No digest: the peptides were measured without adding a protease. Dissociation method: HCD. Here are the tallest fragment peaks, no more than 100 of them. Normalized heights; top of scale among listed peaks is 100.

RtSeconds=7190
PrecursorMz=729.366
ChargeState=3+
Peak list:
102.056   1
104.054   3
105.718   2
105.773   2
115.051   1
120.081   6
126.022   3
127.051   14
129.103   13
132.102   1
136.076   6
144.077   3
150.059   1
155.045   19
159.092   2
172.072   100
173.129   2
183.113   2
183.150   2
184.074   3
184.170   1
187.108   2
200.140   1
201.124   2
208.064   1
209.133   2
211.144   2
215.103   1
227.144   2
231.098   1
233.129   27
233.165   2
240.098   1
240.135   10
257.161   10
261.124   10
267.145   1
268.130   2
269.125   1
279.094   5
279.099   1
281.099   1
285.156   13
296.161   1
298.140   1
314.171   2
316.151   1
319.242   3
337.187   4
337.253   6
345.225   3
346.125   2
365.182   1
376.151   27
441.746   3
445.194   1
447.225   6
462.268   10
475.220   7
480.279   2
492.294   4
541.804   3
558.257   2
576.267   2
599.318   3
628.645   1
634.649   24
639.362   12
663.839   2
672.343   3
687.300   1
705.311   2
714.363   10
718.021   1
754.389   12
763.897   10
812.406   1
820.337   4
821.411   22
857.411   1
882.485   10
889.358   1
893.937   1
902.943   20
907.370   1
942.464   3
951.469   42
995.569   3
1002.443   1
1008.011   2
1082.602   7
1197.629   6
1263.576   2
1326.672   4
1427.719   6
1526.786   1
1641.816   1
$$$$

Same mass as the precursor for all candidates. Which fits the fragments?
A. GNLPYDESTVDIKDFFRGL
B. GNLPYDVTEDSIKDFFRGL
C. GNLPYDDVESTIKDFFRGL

The peptide is GNLPYDVTEDSIKDFFRGL (B).

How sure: 99%
Ions assigned: 172.072: b2, 951.469: y16(2+), 376.151: PYD internal, 233.129: PY-CO internal, 634.649: y16(3+), 821.411: y14(2+), 902.943: y15(2+), 155.045: b2-NH3, 285.156: b3, 754.389: y6, 639.362: y5, 261.124: PY internal, 714.363: y12(2+), 763.897: y13(2+), 257.161: a3, 882.485: y7, 475.220: PYDV internal, 1082.602: y9, 1427.719: y12, 120.081: imm. F, 1197.629: y10, 136.076: imm. Y, 492.294: y4, 1326.672: y11, 345.225: y3, 541.804: y9(2+), 144.077: a2, 599.318: y10(2+), 942.464: y16-H2O(2+), 672.343: y17(3+), 441.746: y7(2+), 995.569: y8, 183.150: LP-CO internal, 187.108: DV-CO internal, 268.130: b3-NH3, 173.129: VT-CO internal, 576.267: PYDVT internal, 346.125: TED internal, 663.839: y11(2+), 211.144: LP internal, 183.113: VT-H2O internal, 705.311: PYDVTE internal, 201.124: VT internal, 1008.011: y17(2+), 215.103: DV internal, 365.182: b4-NH3, 231.098: TE internal, 1641.816: y14, 812.406: y14-H2O(2+), 102.056: imm. E, 132.102: y1, 1526.786: y13, 267.145: b3-H2O, 298.140: DVT-H2O internal, 893.937: y15-H2O(2+), 445.194: DVTE internal, 316.151: DVT internal, 279.099: YD internal